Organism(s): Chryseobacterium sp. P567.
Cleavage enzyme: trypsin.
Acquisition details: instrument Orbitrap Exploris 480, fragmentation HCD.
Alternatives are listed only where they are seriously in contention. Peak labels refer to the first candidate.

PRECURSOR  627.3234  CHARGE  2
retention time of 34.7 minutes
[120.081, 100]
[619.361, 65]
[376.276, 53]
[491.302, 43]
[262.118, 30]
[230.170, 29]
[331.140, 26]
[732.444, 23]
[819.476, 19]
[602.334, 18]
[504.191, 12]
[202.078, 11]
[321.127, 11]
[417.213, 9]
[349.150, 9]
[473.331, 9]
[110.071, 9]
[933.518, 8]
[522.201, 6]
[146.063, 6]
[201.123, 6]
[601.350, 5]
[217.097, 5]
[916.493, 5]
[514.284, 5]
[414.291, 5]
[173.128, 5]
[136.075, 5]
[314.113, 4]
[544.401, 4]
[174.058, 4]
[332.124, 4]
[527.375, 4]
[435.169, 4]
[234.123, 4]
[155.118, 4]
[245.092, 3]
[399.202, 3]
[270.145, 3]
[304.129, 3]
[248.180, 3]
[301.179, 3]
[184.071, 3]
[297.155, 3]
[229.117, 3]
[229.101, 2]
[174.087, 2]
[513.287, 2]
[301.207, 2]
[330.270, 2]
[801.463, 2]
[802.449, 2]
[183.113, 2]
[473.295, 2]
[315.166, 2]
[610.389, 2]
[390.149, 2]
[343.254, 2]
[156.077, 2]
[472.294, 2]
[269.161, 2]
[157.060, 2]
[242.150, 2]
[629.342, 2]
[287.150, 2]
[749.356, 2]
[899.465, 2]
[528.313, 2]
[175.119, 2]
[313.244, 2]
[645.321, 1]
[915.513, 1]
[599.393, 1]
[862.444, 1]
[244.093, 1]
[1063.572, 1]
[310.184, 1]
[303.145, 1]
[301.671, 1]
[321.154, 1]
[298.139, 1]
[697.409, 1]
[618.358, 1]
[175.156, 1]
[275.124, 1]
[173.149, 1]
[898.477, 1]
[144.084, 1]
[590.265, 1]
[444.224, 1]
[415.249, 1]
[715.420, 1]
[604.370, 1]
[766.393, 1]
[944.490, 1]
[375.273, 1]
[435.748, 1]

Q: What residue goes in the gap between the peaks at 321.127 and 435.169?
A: Observed difference: 114.042. Matching residue: asparagine (N). Residue mass: 114.043.

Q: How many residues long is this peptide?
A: Length: 8 residues.

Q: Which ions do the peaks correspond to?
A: 376.276 y1, 491.302 y2, 619.361 y3, 732.444 y4, 819.476 y5, 933.518 y6, 174.058 b1, 321.127 b2, 435.169 b3, 522.201 b4, 473.295 y2-18, 601.350 y3-18, 602.334 y3-17, 715.420 y4-17, 801.463 y5-18, 802.449 y5-17, 915.513 y6-18, 916.493 y6-17, 504.191 b4-18, 146.063 a1, 173.128 internal-SL-28, 183.113 internal-SL-18, 201.123 internal-SL, 234.123 internal-FN-28, 242.150 internal-LQ, 244.093 internal-QD, 262.118 internal-FN, 297.155 internal-NSL-18, 315.166 internal-NSL, 331.140 internal-FNS-18, 349.150 internal-FNS, 120.081 Imm-F, 230.170 cleaved tag

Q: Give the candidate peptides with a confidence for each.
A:
* [Acetyl]-MFNSLQDK[TMT6plex] [99%]